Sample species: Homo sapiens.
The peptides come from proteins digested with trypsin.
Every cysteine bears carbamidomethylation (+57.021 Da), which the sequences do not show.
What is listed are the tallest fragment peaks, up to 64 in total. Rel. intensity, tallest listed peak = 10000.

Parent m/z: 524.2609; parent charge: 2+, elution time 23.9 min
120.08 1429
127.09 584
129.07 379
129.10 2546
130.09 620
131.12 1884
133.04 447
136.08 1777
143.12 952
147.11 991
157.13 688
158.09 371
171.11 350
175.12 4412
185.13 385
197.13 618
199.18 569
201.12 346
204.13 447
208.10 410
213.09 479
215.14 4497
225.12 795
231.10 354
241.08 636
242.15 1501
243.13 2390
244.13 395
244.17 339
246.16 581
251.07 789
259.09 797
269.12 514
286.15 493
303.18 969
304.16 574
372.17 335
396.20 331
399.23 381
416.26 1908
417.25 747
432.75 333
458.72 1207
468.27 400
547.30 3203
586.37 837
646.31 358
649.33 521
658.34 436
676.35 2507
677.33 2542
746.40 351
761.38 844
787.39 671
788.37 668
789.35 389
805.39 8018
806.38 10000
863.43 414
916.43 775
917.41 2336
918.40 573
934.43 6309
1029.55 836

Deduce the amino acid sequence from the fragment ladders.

The precursor ion at m/z 524.2609 carries charge 2+, so its neutral mass is 1046.507 Da.

With water plus a proton (19.018) as the starting point, the y ladder from the C-terminus reads:
y1 175.12: +156.10 = R
y2 303.18: +128.06 = Q
y3 416.26: +113.08 = L/I
y4 547.30: +131.04 = M
y5 676.35: +129.05 = E
y6 805.39: +129.04 = E
y7 934.43: +129.04 = a gap consistent with E
From the last y ion to the intact peptide (MH+): 113.08 = L/I

We read the b series from the N-terminus, starting from a proton (1.007):
b2 243.13: +242.12 = a mass that would fit E + L/I, or K + N
b3 372.17: +129.04 = E

Reading, N- to C-terminus: L[129.04]EEMLQR (unresolved stretches are given as masses). L is written for L/I.

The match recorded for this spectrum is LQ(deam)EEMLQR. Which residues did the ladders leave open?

Q(deam) accounts for the 129.04 gap (calc. 129.043).
Calculated mass 1046.507 Da; observed 1046.507 Da.

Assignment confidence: probable, 95%
Peak assignments: y1-NH3 at 158.09, y1 at 175.12, a2 at 215.14, b2-H2O at 225.12, Q(deam)E-CO internal at 231.10, Q(deam)E-H2O internal at 241.08, LQ internal at 242.15, b2 at 243.13, Q(deam)E internal at 259.09, y2-NH3 at 286.15, y2 at 303.18, b3 at 372.17, y3-NH3 at 399.23, y3 at 416.26, y7-H2O^2 at 458.72, y4 at 547.30, y5-H2O at 658.34, y5 at 676.35, y6-H2O at 787.39, y6-NH3 at 788.37, y6 at 805.39, y7-H2O at 916.43, y7-NH3 at 917.41, y7 at 934.43